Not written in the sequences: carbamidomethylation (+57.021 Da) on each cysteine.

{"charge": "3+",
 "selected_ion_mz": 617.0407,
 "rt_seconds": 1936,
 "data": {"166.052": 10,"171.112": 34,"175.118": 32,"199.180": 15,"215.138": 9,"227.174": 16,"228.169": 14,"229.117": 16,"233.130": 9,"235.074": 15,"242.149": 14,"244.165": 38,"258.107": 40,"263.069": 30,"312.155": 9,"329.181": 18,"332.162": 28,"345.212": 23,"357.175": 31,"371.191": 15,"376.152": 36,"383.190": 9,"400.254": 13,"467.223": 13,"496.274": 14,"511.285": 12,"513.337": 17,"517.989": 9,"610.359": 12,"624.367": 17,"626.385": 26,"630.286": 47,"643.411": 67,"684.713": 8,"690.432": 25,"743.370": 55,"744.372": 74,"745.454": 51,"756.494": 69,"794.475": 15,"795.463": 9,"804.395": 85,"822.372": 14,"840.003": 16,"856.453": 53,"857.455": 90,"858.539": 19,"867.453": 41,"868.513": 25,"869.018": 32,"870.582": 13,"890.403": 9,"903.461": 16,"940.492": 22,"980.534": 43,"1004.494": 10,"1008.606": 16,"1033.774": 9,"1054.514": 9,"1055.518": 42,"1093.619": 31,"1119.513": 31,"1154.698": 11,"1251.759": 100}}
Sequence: IGAEVKPGDILIGKITPK, very high
Modifications: none; Formula: C85H149N21O24; Mass error: -4.4 ppm; Explained intensity: 42%; Bond coverage: 13 of 17; Protein match: DNA-directed RNA polymerase subunit beta (rpoB, A5FIJ3); Position in protein: 838-855; Measured neutral mass: 1848.100 Da; Residues whose order the peaks leave open: G8-D9, G13-I15, P17-K18
Fragment matches: 1251.76 y12 | 756.49 y7 | 643.41 y6 | 980.53 b10 | 867.45 b9 | 258.11 int GAE | 244.17 y2 | 171.11 b2 | 869.02 y17(2+) M+1 | 1093.62 b11 | 357.18 int GAEV | 626.39 y12(2+) | 690.43 y13(2+) | 868.51 y17(2+) | 345.21 y3 | 840.00 y16(2+) | 794.48 b16-H2O(2+) | 371.19 b4 | 242.15 b3 | 496.27 int PGDIL | 400.25 int GKIT | 1154.70 y11 | 383.19 int PGDI
Another precursor seems to contribute: LDM[+15.9949]IIYYER, charge 2, m/z 616.30; its peaks: 175.12 y1 | 229.12 b2 | 376.15 b3 | 467.22 y3 | 630.29 y4 | 743.37 y5 | 856.45 y6

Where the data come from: The sample was prepared from Flavobacterium johnsoniae UW101. Conditions of this sample: strain: UW101; material: soluble fraction; extract: SDS-PAGE gel bands, trypsin digest. Enzymatic digestion was performed using trypsin. The measurements were made on Orbitrap Fusion Lumos.